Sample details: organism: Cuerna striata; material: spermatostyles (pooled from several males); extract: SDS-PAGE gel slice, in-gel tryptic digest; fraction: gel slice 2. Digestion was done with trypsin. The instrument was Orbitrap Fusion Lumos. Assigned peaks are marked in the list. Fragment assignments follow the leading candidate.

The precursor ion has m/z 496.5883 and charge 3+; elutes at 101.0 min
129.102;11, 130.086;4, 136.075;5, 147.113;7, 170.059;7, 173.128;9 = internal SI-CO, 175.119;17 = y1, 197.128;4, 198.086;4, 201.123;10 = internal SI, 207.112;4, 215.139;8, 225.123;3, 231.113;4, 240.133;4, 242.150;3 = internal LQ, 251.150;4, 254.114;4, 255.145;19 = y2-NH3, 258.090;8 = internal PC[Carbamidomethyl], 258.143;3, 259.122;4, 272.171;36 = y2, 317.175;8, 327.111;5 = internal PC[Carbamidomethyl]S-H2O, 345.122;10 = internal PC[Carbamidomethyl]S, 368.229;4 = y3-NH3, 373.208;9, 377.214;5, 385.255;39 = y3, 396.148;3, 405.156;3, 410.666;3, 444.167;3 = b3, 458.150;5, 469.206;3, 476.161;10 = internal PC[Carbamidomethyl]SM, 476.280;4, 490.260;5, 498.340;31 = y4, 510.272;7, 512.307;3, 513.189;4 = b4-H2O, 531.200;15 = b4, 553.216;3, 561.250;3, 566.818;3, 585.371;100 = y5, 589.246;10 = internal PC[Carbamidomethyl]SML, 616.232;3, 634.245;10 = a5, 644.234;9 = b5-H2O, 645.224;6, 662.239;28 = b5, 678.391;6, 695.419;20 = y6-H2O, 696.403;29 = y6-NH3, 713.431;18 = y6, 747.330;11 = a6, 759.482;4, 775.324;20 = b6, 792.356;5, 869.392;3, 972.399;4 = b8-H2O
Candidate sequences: {"WPC[Carbamidomethyl]SMLQSILPR": "secure, 99%"}
Modified residues: carbamidomethylation on C3
Chemical formula: C66H106N18O17S2
Calculated mass: 1486.7425 Da
Precursor mass error: +0.4 ppm
Matched intensity: 73%
Source protein: Alpha-1,4 glucan phosphorylase (g.41785, A0A1B6EN98)
Residues: 388-399
Stretches of unproven order: W1-C3